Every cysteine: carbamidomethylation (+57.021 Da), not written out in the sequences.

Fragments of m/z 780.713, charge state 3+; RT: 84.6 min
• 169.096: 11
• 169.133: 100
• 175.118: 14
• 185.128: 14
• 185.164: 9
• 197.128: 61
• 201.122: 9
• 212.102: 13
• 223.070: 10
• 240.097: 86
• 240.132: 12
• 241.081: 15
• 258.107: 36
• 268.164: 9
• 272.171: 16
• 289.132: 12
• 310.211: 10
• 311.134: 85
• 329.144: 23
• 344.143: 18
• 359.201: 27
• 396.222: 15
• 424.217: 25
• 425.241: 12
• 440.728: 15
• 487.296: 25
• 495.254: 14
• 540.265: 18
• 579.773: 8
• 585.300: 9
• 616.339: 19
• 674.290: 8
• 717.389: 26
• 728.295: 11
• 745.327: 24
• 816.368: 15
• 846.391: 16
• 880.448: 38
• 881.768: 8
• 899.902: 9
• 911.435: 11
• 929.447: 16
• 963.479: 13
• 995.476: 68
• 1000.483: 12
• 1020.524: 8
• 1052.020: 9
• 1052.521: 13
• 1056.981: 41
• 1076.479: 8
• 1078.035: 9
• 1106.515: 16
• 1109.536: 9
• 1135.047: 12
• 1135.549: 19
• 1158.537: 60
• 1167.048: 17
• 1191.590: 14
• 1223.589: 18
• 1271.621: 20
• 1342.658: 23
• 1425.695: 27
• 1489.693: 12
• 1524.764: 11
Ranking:
1) KVSNLQTDLATATEGLEEENR with a sodium ion in place of a proton (+21.982 Da); the site is not settled, probability 35%
2) something else, probability 65%
Precursor neutral mass: 2339.117 Da
Assigned peaks:
ion	m/z
y1	175.118
y7	846.391
y16^2	899.902
y19^2	1056.981
y9	1076.479
y20^2	1106.515

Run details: Species in the dataset: Homo sapiens and Doryteuthis pealeii. Proteolytic enzyme: trypsin. Instrument and fragmentation method: Orbitrap Exploris 480, HCD.